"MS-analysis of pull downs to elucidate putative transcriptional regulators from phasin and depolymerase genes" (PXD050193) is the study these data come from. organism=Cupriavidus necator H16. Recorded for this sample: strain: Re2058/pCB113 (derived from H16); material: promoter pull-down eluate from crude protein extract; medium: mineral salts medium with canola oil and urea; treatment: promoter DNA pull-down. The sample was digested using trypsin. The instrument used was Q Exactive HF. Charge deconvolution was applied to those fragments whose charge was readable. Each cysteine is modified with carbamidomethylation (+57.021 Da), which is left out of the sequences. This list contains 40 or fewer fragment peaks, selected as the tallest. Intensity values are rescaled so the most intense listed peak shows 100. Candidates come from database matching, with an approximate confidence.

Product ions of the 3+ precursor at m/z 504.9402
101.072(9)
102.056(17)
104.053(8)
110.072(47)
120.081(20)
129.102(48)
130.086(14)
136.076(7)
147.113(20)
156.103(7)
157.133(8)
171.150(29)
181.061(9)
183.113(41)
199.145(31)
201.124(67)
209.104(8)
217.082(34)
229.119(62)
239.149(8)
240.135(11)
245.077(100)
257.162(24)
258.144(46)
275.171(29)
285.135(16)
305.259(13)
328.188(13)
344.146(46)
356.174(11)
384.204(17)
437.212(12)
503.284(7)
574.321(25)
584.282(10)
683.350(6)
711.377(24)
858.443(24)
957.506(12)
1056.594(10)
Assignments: [(101.072, "Q immonium"), (102.056, "E immonium"), (110.072, "H immonium"), (120.081, "F immonium"), (129.102, "y1-H2O"), (130.086, "y1-NH3"), (147.113, "y1"), (171.150, "int VV-CO"), (199.145, "int VV"), (201.124, "a2"), (209.104, "int HA"), (217.082, "int DE-CO"), (229.119, "b2"), (245.077, "int DE"), (257.162, "y2-H2O"), (258.144, "y2-NH3"), (275.171, "y2"), (285.135, "int FH"), (328.188, "int EVV"), (344.146, "int DEV"), (356.174, "int FHA"), (384.204, "int VFH"), (437.212, "int HALD"), (503.284, "y4"), (574.321, "y5"), (711.377, "y6"), (858.443, "y7"), (957.506, "y8"), (1056.594, "y9")]
Proposed peptide: IDEVVVFHALDQK, probability 0.98
Modified residues: none
Elemental formula: C69H109N17O21
Precursor mass error: +0.2 ppm
Cleavages seen: 9 of 12
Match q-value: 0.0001
Source protein: Chaperone protein ClpB (clpB1, Q0K9H5)
Protein positions: 759-771
Observed mass: 1511.799 Da
Order taken from the database: I1-D2, E3-V4, L10-D11